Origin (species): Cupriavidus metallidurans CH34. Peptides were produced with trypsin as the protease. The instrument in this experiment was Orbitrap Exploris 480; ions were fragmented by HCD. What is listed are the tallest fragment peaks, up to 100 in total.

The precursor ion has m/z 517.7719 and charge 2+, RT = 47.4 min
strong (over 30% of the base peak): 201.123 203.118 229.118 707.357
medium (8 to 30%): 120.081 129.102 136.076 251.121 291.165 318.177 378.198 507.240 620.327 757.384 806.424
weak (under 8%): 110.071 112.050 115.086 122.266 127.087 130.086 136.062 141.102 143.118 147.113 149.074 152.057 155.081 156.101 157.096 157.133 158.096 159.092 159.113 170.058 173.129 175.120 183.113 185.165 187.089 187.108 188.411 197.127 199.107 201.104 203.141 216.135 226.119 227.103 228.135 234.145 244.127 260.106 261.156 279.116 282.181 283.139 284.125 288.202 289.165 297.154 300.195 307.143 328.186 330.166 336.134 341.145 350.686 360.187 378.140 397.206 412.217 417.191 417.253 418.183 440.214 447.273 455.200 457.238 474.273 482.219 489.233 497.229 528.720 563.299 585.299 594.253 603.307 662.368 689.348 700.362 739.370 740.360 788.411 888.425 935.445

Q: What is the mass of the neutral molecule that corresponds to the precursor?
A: With 1.00728 as the proton mass, (m/z − 1.00728) × 2 = 1033.529 Da.

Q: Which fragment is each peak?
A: [(147.113, "y1 +K"), (234.145, "y2 +S"), (291.165, "y3 +G"), (378.198, "y4 +S"), (507.240, "y5 +E"), (620.327, "y6 +I"), (707.357, "y7 +S"), (806.424, "y8 +V"), (229.118, "b2 +DL"), (328.186, "b3 +V"), (888.425, "b9"), (129.102, "y1-H2O"), (130.086, "y1-NH3"), (216.135, "y2-H2O"), (360.187, "y4-H2O"), (489.233, "y5-H2O"), (689.348, "y7-H2O"), (788.411, "y8-H2O"), (397.206, "b4-H2O"), (201.123, "a2"), (300.195, "a3"), (159.113, "int. VS-CO"), (187.108, "int. VS"), (330.166, "int. SIE")]

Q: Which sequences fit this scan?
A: DLVSIESGSK
ID confidence: confident, 99%

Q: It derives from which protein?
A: Carboxypeptidase G2 (CPDG2) (Rmet_0024, Q1LSG6), residues 59 to 68.

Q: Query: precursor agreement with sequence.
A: m/z (calc) = 517.7719; error = +0.1 ppm.

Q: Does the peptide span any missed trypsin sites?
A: None present.

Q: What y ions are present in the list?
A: y1, y2, y3, y4, y5, y6, y7 and y8.